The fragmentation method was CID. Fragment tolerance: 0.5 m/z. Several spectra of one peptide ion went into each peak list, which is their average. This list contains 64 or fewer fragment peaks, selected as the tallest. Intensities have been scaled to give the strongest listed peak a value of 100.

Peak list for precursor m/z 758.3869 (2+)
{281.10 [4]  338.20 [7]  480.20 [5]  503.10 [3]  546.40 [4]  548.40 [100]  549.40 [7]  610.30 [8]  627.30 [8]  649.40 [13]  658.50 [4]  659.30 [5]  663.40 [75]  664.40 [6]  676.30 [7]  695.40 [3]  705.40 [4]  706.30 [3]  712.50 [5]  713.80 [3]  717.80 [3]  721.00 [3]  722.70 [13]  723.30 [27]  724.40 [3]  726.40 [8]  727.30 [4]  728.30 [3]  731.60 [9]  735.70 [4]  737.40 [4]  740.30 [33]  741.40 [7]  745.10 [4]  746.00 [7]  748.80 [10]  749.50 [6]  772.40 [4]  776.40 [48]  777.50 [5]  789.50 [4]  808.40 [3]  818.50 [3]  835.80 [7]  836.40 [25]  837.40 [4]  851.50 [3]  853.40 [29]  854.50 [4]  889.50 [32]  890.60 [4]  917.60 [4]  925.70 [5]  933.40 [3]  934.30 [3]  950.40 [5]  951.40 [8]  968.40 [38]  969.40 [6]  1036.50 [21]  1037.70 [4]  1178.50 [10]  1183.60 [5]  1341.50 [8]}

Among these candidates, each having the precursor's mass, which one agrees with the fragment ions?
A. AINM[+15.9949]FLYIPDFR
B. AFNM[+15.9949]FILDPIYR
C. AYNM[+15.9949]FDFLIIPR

AFNM[+15.9949]FILDPIYR, listed as B. Matching the b and y ions to the spectrum gives 3 for A, 16 for B and 2 for C.

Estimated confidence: 0.99
Peak assignments: y2+ (338.20), y4+ (548.40), y5+ (663.40), y6+ (776.40), y7+ (889.50), y8+ (1036.50), y9+ (1183.60), y10++ (649.40), y11++ (722.70), b4+ (480.20), b5+ (627.30), b6+ (740.30), b7+ (853.40), b8+ (968.40), b10+ (1178.50), b11+ (1341.50), b5-NH3+ (610.30), b6-NH3+ (723.30), b7-NH3+ (836.40), b8-H2O+ (950.40), b8-NH3+ (951.40), parent-H2O++ (749.50), y4+ 13C (549.40), y5+ 13C (664.40), b6-NH3+ 13C (724.40), b6+ 13C (741.40), y6+ 13C (777.50), b7-NH3+ 13C (837.40), b7+ 13C (854.50), y7+ 13C (890.60), b8+ 13C (969.40), y8+ 13C (1037.70)